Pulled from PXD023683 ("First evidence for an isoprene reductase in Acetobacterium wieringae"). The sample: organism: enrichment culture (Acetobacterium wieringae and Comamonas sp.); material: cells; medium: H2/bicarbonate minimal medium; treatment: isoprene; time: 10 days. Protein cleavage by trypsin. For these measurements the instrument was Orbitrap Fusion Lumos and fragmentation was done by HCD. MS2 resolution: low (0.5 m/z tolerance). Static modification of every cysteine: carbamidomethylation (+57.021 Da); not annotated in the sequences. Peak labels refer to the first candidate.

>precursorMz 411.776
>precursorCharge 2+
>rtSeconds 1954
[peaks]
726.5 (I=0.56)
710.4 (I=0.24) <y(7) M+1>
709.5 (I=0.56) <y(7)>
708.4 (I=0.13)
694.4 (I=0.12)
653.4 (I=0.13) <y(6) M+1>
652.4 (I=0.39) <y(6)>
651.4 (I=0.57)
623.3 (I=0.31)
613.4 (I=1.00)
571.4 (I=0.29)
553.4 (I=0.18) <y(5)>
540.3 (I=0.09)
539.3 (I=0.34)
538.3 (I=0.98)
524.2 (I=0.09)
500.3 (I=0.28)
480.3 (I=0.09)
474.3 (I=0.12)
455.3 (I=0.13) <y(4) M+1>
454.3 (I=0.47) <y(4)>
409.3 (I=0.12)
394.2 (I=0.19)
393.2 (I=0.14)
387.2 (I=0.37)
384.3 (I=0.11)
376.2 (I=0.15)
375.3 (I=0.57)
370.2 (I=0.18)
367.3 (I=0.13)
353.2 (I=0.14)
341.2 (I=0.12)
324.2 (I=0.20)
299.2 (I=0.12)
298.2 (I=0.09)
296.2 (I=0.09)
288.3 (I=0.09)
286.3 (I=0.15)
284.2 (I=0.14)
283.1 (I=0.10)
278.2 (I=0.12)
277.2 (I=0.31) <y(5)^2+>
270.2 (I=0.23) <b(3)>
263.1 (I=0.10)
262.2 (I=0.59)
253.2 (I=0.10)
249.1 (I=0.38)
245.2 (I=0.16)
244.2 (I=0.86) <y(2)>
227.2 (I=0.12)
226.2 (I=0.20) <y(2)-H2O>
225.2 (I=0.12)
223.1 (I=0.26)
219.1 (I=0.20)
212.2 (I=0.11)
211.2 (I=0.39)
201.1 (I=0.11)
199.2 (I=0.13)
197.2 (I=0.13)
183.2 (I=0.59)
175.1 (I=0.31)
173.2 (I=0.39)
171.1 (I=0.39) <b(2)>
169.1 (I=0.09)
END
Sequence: LGVVPIPK
Match probability: 95%
Formula: C40H71N9O9
Explained intensity: 25%
Backbone bonds with an ion: 5 of 7
Precursor neutral mass: 821.537 Da